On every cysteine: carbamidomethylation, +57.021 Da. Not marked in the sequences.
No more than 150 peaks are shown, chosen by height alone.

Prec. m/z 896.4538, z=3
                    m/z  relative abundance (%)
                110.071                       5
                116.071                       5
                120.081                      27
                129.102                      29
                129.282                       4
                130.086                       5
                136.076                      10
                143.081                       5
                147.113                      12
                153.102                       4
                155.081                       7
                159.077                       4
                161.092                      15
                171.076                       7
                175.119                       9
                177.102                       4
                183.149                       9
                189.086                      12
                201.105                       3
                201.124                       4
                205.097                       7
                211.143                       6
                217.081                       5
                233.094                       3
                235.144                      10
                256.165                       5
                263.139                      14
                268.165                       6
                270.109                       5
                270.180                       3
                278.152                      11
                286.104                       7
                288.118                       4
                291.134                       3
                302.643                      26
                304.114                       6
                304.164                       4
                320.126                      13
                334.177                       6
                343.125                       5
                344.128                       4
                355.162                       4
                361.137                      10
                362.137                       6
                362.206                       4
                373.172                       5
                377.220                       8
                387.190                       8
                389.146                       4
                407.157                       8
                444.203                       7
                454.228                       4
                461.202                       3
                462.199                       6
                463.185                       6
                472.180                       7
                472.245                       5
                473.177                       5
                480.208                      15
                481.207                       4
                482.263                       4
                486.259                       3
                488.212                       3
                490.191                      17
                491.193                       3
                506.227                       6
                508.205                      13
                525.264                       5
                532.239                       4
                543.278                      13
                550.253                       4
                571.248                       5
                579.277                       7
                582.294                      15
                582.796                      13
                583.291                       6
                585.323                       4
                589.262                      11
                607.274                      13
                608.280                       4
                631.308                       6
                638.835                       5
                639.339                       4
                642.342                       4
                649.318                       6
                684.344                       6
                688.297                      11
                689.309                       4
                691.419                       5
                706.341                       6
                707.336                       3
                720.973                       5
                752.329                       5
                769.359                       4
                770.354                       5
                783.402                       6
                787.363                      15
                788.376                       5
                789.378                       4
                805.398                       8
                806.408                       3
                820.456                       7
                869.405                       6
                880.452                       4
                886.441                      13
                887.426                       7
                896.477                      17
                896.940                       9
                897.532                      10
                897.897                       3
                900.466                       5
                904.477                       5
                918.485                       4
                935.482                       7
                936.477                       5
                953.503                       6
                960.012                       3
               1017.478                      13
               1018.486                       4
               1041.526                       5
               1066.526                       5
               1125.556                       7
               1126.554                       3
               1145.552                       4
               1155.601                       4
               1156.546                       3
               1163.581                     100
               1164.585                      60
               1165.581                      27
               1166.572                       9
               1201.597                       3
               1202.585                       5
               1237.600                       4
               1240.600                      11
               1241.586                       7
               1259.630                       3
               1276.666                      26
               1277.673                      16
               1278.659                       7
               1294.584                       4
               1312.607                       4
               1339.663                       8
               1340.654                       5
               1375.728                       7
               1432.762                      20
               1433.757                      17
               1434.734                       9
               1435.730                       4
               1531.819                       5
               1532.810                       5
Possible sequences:
- TSDGFVYVASEVGVIPMDESKVVMK, probability 0.99
Modifications: none
Chemical formula: C119H191N27O39S2
Calculated monoisotopic mass: 2686.3234 Da
Precursor error: +6.0 ppm
Cleavages seen: 18 of 24
Residues the ladder does not order: T1-S2, Y7-V8, A9-E11, S20-V22
Interpreted peaks:
120.081 → immonium F
129.102 → y1-H2O
130.086 → y1-NH3
136.076 → immonium Y
147.113 → y1
159.077 → internal-AS
161.092 → a2
171.076 → b2-H2O
177.102 → internal-GF-CO
183.149 → internal-IP-CO
189.086 → b2
205.097 → internal-GF
211.143 → internal-IP
217.081 → internal-SE
235.144 → internal-VY-CO
256.165 → internal-VGV
263.139 → internal-VY
270.109 → internal-ASE-H2O
270.180 → internal-GVI
278.152 → y2
286.104 → b3-H2O
288.118 → internal-ASE
304.114 → b3
304.164 → internal-GFV
320.126 → internal-DGF
334.177 → internal-YVA
343.125 → b4-H2O
344.128 → internal-PMD
361.137 → b4
362.206 → internal-VYV
373.172 → internal-SEVG
377.220 → y3
387.190 → internal-VASE
407.157 → internal-SDGF
480.208 → a5
481.207 → a5 isotope
490.191 → b5-H2O
491.193 → b5-H2O isotope
508.205 → b5
525.264 → y9-NH3^2
579.277 → a6
582.294 → y10^2
582.796 → y10^2 isotope
589.262 → b6-H2O
607.274 → b6
608.280 → b6 isotope
638.835 → y11^2
639.339 → y11^2 isotope
688.297 → internal-PMDESK
691.419 → y6
752.329 → b7-H2O
820.456 → y7
869.405 → b8
935.482 → y8
1066.526 → y9
1145.552 → y10-H2O
1155.601 → y21-NH3^2
1163.581 → y10
1164.585 → y10 isotope
1165.581 → y10 2nd isotope
1259.630 → y11-NH3
1276.666 → y11
1277.673 → y11 isotope
1294.584 → b13-H2O
1312.607 → b13
1375.728 → y12
1432.762 → y13
1433.757 → y13 isotope
1531.819 → y14
1532.810 → y14 isotope

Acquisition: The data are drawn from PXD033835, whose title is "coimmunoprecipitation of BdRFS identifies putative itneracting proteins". Species of origin: Brachypodium distachyon. Sample conditions: material: leaf; health: healthy; extract: co-immunoprecipitation eluate, in-gel trypsin digest. Proteins were proteolysed with trypsin. Fragmentation: HCD; instrument: Q Exactive HF.